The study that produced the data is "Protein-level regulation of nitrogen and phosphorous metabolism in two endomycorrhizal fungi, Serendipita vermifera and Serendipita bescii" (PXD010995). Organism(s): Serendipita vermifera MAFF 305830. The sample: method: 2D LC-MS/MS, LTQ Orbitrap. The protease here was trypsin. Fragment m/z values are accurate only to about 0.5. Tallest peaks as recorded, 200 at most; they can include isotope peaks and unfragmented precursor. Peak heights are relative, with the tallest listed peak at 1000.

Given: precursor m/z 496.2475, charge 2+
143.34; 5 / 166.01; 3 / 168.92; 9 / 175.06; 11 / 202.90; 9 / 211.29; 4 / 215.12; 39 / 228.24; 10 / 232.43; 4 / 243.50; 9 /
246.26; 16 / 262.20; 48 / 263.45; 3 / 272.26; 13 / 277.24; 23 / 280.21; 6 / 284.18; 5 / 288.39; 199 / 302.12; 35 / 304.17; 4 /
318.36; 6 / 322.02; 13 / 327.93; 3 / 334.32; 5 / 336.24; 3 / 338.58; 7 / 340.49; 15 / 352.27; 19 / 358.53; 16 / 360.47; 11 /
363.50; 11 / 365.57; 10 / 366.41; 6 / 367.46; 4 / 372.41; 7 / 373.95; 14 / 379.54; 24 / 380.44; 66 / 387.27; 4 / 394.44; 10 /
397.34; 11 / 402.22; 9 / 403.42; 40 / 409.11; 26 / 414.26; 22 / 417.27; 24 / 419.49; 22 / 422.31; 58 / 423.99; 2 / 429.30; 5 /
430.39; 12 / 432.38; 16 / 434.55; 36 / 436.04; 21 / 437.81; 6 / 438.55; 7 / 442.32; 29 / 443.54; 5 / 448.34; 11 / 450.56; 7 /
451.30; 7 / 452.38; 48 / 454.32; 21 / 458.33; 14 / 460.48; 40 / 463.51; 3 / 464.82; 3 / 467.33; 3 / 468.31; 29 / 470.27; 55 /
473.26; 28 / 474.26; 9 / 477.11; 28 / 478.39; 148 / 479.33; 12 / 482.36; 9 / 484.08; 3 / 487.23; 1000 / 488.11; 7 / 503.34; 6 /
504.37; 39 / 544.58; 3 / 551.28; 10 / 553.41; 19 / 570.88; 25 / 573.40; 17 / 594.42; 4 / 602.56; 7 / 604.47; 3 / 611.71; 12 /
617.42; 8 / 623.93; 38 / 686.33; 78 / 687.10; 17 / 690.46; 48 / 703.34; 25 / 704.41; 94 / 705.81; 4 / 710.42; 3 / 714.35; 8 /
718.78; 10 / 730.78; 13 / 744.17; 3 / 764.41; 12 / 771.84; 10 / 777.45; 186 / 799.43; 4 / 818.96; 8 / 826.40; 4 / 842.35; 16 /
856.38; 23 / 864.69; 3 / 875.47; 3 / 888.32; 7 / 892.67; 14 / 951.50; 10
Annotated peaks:
y2: 288.39
y3: 403.42
y4: 504.37
y5: 690.46
y6: 777.45
b2: 215.12
b3: 302.12
b6: 704.41
b4-H2O: 470.27
b6-H2O: 686.33
prec-H2O++: 487.23
Proposed peptides:
1. VDSWTDIR, confident, 99%
Intensity explained: 54%
Backbone bonds with an ion: 5 of 7
Organism: Serendipita vermifera
Precursor neutral mass: 990.480 Da
Order not fixed by the main ion series: V1-D2, I7-R8